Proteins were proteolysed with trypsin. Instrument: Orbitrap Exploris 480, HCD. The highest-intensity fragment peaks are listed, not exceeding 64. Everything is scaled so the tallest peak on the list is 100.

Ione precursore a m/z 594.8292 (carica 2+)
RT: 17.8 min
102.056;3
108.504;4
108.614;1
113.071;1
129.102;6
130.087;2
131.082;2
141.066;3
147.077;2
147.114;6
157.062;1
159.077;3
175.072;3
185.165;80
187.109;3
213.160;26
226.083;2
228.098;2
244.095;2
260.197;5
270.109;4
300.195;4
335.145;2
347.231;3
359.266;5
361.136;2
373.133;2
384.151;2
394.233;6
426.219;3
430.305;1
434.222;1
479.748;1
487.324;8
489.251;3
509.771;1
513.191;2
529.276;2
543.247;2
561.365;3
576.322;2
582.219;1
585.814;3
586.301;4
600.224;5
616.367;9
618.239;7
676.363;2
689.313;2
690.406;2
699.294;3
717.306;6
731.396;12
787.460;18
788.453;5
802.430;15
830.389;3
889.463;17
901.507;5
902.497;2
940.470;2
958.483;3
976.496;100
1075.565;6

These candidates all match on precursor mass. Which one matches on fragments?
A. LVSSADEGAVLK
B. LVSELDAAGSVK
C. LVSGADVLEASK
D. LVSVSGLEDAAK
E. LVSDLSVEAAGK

Answer A: LVSSADEGAVLK. Matches (b and y ions) = 14 for A, 6 for B, 7 for C, 6 for D and 6 for E.

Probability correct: 0.99
Fragment assignments: 147.11 y1 | 260.20 y2 | 359.27 y3 | 430.31 y4 | 487.32 y5 | 616.37 y6 | 731.40 y7 | 802.43 y8 | 889.46 y9 | 976.50 y10 | 1075.57 y11 | 213.16 b2 | 300.20 b3 | 830.39 b9 | 129.10 y1-18 | 130.09 y1-17 | 958.48 y10-18 | 479.75 y10-18^2 | 529.28 y11-18^2 | 185.17 a2 | 147.08 internal SS-28 | 157.06 internal SS-18 | 175.07 internal SS | 187.11 internal VS | 361.14 internal SSAD | 373.13 internal ADEG | 102.06 immonium E
Likely co-fragmented peptide: GTENPETISIK, charge 2, m/z 594.81; its peaks: 159.08 b2 | 347.23 y3 | 561.37 y5 | 690.41 y6 | 787.46 y7